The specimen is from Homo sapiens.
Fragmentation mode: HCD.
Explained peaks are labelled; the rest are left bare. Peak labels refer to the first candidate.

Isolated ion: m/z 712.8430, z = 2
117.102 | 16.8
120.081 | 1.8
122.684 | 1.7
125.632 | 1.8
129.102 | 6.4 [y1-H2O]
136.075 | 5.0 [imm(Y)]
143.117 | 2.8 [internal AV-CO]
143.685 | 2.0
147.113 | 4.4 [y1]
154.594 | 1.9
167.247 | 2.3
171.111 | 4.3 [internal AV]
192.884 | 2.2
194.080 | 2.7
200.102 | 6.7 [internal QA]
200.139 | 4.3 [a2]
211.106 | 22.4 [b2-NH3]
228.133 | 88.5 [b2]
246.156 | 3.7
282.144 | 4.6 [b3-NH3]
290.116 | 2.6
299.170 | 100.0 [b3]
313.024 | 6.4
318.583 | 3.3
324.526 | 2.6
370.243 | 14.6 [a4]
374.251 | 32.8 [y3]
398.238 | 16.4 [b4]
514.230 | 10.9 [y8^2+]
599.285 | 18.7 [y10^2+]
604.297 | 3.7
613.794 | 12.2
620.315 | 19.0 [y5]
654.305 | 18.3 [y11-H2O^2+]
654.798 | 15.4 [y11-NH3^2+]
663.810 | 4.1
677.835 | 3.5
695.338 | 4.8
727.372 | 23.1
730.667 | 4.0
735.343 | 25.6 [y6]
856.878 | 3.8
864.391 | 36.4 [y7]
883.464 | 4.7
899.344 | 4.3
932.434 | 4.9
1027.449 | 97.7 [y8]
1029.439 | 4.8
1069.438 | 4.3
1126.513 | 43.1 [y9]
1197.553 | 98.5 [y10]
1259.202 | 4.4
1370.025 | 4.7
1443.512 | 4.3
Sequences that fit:
* VQAVYEDMDARK (0.99)
Modifications: none
Chemical formula: C60H97N17O21S
Calculated monoisotopic mass: 1423.6766 Da
Share of listed intensity explained: 83%
Backbone bonds with an ion: 8 of 11
Stretches of unproven order: V1-Q2, M8-D9, A10-R11